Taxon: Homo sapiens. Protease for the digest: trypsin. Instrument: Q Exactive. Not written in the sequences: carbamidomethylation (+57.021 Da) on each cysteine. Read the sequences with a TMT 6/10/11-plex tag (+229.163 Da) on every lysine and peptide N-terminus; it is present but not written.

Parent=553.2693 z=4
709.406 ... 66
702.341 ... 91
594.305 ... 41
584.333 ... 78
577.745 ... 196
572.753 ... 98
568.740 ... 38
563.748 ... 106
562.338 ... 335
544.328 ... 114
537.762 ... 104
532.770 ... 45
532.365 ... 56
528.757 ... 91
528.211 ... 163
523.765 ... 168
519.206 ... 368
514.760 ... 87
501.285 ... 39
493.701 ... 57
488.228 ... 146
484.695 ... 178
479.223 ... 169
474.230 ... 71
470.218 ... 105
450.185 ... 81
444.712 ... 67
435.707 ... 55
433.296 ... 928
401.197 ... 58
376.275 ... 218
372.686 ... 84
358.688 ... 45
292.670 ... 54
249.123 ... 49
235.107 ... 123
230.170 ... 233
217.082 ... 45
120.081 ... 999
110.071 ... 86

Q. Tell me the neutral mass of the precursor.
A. M = (m/z − 1.00728) × 4 = 2209.048 Da.

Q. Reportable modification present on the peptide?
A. Yes. Modification list: phosphorylation on S3.

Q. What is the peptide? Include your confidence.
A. RES[Phospho]CGSSVLTDFEGK - 99%

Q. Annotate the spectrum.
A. 120.081 -> imm. F, 217.082 -> int TD, 230.170 -> tag ion, 292.670 -> b3-H3PO4(2+), 372.686 -> b4-H3PO4(2+), 376.275 -> y1, 401.197 -> b5-H3PO4(2+), 433.296 -> y2, 444.712 -> b6-H3PO4(2+), 450.185 -> b5(2+), 484.695 -> b6-H2O(2+), 488.228 -> b7-H3PO4(2+), 493.701 -> b6(2+), 528.211 -> b7-H2O(2+), 537.762 -> b8-H3PO4(2+), 544.328 -> y3-H2O, 562.338 -> y3, 577.745 -> b8-H2O(2+), 584.333 -> b3-H3PO4, 594.305 -> b9-H3PO4(2+), 702.341 -> b11-H3PO4(2+), 709.406 -> y4

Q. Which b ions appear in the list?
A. b5 and b6.